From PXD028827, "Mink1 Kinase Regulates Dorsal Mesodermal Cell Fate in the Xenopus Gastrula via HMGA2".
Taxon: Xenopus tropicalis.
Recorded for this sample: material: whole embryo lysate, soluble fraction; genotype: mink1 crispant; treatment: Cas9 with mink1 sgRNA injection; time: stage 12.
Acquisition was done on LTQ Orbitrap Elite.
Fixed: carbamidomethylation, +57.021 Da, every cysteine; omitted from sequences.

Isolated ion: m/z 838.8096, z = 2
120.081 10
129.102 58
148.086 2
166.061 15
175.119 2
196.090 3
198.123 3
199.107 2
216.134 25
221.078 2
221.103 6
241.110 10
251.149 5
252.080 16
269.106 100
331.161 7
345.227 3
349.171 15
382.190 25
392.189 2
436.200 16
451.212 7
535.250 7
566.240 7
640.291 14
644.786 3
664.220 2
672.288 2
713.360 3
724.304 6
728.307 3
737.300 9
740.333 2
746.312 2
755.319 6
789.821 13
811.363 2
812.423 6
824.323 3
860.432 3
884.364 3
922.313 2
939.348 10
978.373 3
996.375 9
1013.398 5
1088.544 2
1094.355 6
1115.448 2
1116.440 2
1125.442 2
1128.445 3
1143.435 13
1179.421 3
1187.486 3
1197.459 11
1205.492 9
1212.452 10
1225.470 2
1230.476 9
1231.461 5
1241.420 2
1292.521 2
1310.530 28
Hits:
- MHIS[+79.9663]DEEDGFSKDS | 0.99
Chemical formula: C65H98N17O31PS; Calculated mass: 1675.6073 Da; Error: -1.6 ppm; Matched intensity: 68%; Bonds covered: 11 of 13; Observed mass: 1675.605 Da; Order not fixed by the main ion series: M1-H2, D13-S14
Ions assigned:
120.081 10 Imm-F
129.102 58 unknown
148.086 2 unknown
166.061 15 unknown
175.119 2 unknown
196.090 3 unknown
198.123 3 internal SK-H2O
199.107 2 unknown
216.134 25 internal SK
221.078 2 y2
221.103 6 unknown
241.110 10 a2
251.149 5 internal HI
252.080 16 unknown
269.106 100 b2
331.161 7 y3-H2O
345.227 3 unknown
349.171 15 y3
382.190 25 b3
392.189 2 unknown
436.200 16 y4
451.212 7 b4-H3PO4
535.250 7 unknown
566.240 7 b5-H3PO4
640.291 14 y6
644.786 3 unknown
664.220 2 b5
672.288 2 unknown
713.360 3 unknown
724.304 6 y13-H3PO4^2
728.307 3 unknown
737.300 9 y7-H2O
740.333 2 unknown
746.312 2 unknown
755.319 6 y7
789.821 13 p-H3PO4^2
811.363 2 unknown
812.423 6 unknown
824.323 3 b7-H3PO4
860.432 3 unknown
884.364 3 y8
922.313 2 b7
939.348 10 b8-H3PO4
978.373 3 unknown
996.375 9 b9-H3PO4
1013.398 5 y9
1088.544 2 unknown
1094.355 6 b9
1115.448 2 unknown
1116.440 2 unknown
1125.442 2 unknown
1128.445 3 y10
1143.435 13 b10-H3PO4
1179.421 3 unknown
1187.486 3 unknown
1197.459 11 y11-H3PO4
1205.492 9 unknown
1212.452 10 unknown
1225.470 2 unknown
1230.476 9 b11-H3PO4
1231.461 5 b11-H3PO4 M+1
1241.420 2 b10
1292.521 2 unknown
1310.530 28 y12-H3PO4